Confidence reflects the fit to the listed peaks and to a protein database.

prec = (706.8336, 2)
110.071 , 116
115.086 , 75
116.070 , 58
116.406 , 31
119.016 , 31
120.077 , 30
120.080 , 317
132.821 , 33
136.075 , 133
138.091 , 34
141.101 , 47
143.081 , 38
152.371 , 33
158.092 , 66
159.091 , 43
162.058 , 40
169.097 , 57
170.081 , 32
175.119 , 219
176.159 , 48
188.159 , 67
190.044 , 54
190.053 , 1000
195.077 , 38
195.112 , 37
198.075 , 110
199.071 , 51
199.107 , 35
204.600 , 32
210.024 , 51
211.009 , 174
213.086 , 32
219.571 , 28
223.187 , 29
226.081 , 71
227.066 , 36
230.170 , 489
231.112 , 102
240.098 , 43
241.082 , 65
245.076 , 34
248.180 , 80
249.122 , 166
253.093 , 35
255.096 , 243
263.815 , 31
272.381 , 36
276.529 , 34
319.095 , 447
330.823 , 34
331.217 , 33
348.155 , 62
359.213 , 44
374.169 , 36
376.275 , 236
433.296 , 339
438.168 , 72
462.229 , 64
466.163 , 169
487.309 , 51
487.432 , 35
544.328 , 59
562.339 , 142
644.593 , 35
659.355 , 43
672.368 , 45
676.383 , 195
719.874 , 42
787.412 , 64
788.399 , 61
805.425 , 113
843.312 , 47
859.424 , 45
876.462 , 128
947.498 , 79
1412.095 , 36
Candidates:
* [Acetyl]-M[Oxidation]EFAAENEGK[TMT6plex], confident, 99%
Mods: acetylation on the N-terminus, oxidation on M1 and a TMT 6/10/11-plex tag on K10 | Chemical formula: C57[13C]4H94N13[15N]O22S | Bonds covered: 9 of 9 | Protein: Box C/D snoRNA protein 1 (ZNHIT6, Q9NWK9) | Protein's organism: Homo sapiens | Order not fixed by the main ion series: none
Peaks accounted for:
m/z 376.275: y1
m/z 433.296: y2
m/z 562.339: y3
m/z 676.383: y4
m/z 805.425: y5
m/z 876.462: y6
m/z 947.498: y7
m/z 190.053: b1
m/z 319.095: b2
m/z 466.163: b3
m/z 544.328: y3-18
m/z 659.355: y4-17
m/z 787.412: y5-18
m/z 788.399: y5-17
m/z 255.096: b2-64
m/z 162.058: a1
m/z 438.168: a3
m/z 115.086: internal-AA-28
m/z 143.081: internal-AA
m/z 348.155: internal-EFA
m/z 120.080: imm(F)
m/z 230.170: intact tag

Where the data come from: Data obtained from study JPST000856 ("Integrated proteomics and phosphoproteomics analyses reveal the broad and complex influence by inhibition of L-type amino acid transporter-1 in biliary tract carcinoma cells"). The sample was prepared from Homo sapiens. The sample: strain: KKU-213; material: biliary tract cancer cells; extract: whole proteome. Proteolysis: trypsin. MS/MS acquired on Q Exactive.